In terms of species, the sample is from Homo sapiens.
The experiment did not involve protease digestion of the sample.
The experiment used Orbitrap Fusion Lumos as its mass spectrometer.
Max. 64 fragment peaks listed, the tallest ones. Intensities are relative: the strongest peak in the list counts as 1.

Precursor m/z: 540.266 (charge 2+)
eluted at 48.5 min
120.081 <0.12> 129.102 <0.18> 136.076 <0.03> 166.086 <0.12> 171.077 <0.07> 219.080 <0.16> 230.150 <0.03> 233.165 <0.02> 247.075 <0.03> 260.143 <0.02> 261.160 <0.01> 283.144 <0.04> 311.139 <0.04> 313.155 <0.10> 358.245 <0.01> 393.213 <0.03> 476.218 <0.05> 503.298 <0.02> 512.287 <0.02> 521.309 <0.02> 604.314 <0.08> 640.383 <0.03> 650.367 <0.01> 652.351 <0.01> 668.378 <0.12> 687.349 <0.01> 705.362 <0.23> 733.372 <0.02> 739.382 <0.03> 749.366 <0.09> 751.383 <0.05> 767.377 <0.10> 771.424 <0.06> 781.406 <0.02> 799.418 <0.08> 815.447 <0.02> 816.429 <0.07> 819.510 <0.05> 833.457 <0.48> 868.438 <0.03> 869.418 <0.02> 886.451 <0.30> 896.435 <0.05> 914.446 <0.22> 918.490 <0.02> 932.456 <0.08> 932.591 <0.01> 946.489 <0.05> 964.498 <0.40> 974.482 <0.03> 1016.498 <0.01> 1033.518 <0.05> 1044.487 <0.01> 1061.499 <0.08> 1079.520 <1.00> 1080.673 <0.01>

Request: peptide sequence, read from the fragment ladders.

Neutral mass 1078.517 Da (precursor m/z 540.266, 2+).

y series, read from the C-terminus, starting from water plus a proton (19.018):
y1 166.086: +147.068 = F
y2 313.155: +147.069 = F
y 705.362: +392.207 = a gap that this step does not resolve
y 833.457: +128.095 = K
y 964.498: +131.041 = M
Final y -> MH+: 115.03 = D

Beginning at a proton (1.007), read the b ions from the N-terminus:
b2 247.075: +246.068 = maybe D + M; order not shown
b4 476.218: +229.143 = maybe K + T; order not shown
b5 604.314: +128.096 = K
b6 767.377: +163.063 = Y
b7 914.446: +147.069 = F
From the final b ion to the whole peptide (MH+ minus water): 147.07 = F

The complement of y 705.362 lies 101.05 from b 476.218: T

Spectrum assigned to DMKTKYFF (calc. 1078.516 Da).

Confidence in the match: secure
Peak identities:
| m/z | ion |
|---|---|
| 166.086 | y1 |
| 313.155 | y2 |
| 705.362 | y5 |
| 833.457 | y6 |
| 964.498 | y7 |
| 247.075 | b2 |
| 476.218 | b4 |
| 604.314 | b5 |
| 767.377 | b6 |
| 914.446 | b7 |
| 687.349 | y5-H2O |
| 815.447 | y6-H2O |
| 816.429 | y6-NH3 |
| 946.489 | y7-H2O |
| 749.366 | b6-H2O |
| 896.435 | b7-H2O |
| 219.080 | a2 |
| 739.382 | a6 |
| 886.451 | a7 |
| 1079.520 | precursor |
| 230.150 | int. KT |
| 260.143 | int. MK |
| 283.144 | int. YF-CO |
| 311.139 | int. YF |
| 358.245 | int. KTK |
| 393.213 | int. TKY |
| 521.309 | int. KTKY |
| 120.081 | immonium F |
| 136.076 | immonium Y |